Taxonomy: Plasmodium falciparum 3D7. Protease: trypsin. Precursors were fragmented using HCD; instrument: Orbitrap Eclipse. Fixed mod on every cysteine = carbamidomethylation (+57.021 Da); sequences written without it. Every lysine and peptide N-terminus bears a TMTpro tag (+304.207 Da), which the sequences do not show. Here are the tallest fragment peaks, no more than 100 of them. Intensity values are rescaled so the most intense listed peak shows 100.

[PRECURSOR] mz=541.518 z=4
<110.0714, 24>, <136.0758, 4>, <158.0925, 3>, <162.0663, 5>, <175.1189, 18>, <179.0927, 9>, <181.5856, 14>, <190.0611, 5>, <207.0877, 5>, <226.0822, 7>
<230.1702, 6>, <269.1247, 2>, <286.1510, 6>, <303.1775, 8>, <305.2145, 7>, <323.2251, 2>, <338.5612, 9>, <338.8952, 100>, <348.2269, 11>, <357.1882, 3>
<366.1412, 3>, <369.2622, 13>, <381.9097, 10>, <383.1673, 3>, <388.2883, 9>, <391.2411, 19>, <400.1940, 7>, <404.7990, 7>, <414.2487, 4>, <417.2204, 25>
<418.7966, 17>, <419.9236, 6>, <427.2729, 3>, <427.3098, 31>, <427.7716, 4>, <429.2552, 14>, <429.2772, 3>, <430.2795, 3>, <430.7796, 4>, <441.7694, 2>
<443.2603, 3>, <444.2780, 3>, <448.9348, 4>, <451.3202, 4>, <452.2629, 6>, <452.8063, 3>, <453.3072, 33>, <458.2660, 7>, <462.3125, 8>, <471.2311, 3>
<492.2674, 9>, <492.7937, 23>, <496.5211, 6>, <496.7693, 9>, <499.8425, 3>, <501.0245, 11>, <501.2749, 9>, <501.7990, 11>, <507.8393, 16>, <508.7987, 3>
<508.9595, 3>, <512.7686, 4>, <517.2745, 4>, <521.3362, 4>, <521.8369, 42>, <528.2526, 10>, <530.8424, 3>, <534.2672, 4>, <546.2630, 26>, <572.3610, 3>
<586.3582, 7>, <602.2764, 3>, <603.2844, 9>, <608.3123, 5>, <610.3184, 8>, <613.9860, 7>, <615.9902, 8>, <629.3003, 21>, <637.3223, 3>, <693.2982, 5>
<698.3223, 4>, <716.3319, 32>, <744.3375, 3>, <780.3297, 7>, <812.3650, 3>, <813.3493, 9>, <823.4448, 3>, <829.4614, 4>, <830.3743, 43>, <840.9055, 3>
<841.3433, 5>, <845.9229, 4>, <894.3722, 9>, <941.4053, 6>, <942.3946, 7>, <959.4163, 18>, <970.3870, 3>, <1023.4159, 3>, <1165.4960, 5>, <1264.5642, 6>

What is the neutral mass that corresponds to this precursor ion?
First m/z − 1.00728, then × 4: 2162.043 Da.

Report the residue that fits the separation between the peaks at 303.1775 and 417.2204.
The match is asparagine (N): gap 114.0429, residue mass 114.0429.

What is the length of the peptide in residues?
The peptide has 12 residues.

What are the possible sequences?
KVS(ph)HENSM(ox)ENQR, 0.99

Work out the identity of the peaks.
830.37: y(7)-CH4SO | 521.84: b(4)-H3PO4²⁺ | 453.31: b(3)-H3PO4²⁺ | 716.33: y(6)-CH4SO | 546.26: y(4) | 417.22: y(3) | 110.07: Imm-H | 629.30: y(5)-CH4SO | 175.12: y(1) | 959.42: y(8)-CH4SO | 418.80: b(2)²⁺ | 369.26: b(1)²⁺ | 528.25: y(4)-H2O | 894.37: y(7) | 303.18: y(2) | 780.33: y(6) | 305.21: tag ion | 586.36: b(5)-H3PO4²⁺ | 400.19: y(3)-NH3 | 286.15: y(2)-NH3 | 693.30: y(5) | 158.09: y(1)-NH3 | 1023.42: y(8)

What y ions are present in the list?
y1, y2, y3, y4, y5, y6, y7 and y8.